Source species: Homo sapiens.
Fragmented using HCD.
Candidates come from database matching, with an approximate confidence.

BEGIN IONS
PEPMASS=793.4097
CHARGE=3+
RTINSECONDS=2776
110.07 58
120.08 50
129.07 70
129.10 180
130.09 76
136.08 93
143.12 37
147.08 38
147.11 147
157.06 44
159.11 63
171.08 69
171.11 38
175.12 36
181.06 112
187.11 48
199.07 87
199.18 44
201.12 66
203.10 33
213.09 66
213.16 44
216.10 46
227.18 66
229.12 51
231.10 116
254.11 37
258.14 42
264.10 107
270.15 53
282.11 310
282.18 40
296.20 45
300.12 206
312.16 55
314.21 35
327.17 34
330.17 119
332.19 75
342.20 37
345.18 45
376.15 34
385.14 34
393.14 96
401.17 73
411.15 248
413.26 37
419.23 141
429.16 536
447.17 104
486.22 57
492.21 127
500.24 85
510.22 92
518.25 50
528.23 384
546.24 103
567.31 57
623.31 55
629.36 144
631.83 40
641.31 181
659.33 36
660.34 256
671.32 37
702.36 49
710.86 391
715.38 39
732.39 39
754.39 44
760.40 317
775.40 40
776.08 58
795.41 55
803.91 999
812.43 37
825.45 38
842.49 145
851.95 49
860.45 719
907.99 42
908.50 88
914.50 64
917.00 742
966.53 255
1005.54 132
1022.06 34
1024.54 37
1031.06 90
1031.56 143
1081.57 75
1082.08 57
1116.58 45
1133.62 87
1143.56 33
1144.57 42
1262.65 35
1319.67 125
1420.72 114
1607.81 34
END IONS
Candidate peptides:
* [+42.0106]-SSTEVLLSVTGEQYGRPISGQK (0.99)
Mods: acetylation on the N-terminus; Chemical formula: C102H168N28O37; Calculated mass: 2377.2125 Da; Precursor mass error: -2.2 ppm; From protein: Stromal cell-derived factor 2 (SDF2, Q99470); Protein positions: 153-174; Species: Homo sapiens; Measured neutral mass: 2377.207 Da; Order taken from the database: S1-S2, G15-R16, P17-I18, G20-Q21
Fragment ions: y1 = 147.11 | y3 = 332.19 | y4 = 419.23 | y6 = 629.36 | y8 = 842.49 | y9 = 1005.54 | y10 = 1133.62 | y10++ = 567.31 | y11 = 1262.65 | y11++ = 631.83 | y12 = 1319.67 | y12++ = 660.34 | y13 = 1420.72 | y13++ = 710.86 | y14++ = 760.40 | y15++ = 803.91 | y16++ = 860.45 | y17++ = 917.00 | y18++ = 966.53 | y19++ = 1031.06 | y20++ = 1081.57 | b4 = 447.17 | b5 = 546.24 | b6 = 659.33 | b11 = 1116.58 | y1-H2O = 129.10 | y1-NH3 = 130.09 | y2-NH3 = 258.14 | y8-NH3 = 825.45 | y15-NH3++ = 795.41 | y16-NH3++ = 851.95 | y17-H2O++ = 907.99 | y19-H2O++ = 1022.06 | b2-H2O = 199.07 | b3-H2O = 300.12 | b4-H2O = 429.16 | b5-H2O = 528.23 | b6-H2O = 641.31 | b7-H2O = 754.39 | a5 = 518.25 | internal-SV-CO = 159.11 | internal-SV = 187.11 | internal-LL-CO = 199.18 | internal-LS = 201.12 | internal-TE-CO = 203.10 | internal-TE-H2O = 213.09 | internal-VL = 213.16 | internal-LL = 227.18 | internal-EV = 229.12 | internal-TE = 231.10 | internal-LLS-H2O = 296.20 | internal-TEV-H2O = 312.16 | internal-LLS = 314.21 | internal-TEV = 330.17 | internal-EVL = 342.20 | internal-SVTG = 345.18 | immonium Y = 136.08 | y17-H2O++ isotope = 908.50 | y19++ isotope = 1031.56